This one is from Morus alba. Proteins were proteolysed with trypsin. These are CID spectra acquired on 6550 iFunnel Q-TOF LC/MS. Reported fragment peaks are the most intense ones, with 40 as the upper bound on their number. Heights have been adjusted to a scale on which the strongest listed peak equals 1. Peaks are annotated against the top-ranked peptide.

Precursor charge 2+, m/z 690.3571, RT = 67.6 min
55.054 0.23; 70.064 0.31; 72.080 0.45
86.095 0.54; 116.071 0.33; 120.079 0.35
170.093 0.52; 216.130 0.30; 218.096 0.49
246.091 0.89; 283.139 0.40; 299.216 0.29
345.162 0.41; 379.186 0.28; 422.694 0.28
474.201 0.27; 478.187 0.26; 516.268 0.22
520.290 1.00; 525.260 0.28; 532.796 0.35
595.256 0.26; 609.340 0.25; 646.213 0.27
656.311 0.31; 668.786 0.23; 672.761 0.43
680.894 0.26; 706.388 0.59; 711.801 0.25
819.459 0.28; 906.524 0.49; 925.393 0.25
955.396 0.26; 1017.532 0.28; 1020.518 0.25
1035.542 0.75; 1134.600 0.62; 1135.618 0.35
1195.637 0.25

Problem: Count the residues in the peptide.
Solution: 12 residues.

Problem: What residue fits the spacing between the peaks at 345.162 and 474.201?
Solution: The two peaks differ by 129.039; this matches glutamate (E), residue mass 129.043.

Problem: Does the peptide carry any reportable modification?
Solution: No reportable modification.

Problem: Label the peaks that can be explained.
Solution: 520.29 [y4], 706.39 [y6], 819.46 [y7], 1035.54 [y9], 1134.60 [y10], 246.09 [b2], 345.16 [b3], 474.20 [b4], 1017.53 [y9-H2O], 656.31 [b6-H2O], 218.10 [a2], 70.06 [P immonium], 72.08 [V immonium], 86.10 [L/I immonium], 120.08 [F immonium]

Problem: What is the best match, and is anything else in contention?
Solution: NMVESLSVPTFR (99%)

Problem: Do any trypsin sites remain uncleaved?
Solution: No site was missed.

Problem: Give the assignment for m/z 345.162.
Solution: At m/z 345.162: b3, corresponding to the first 3 residues (NMV), charge 1+.

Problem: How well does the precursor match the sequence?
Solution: The expected m/z is 690.3530, making the error +5.9 ppm.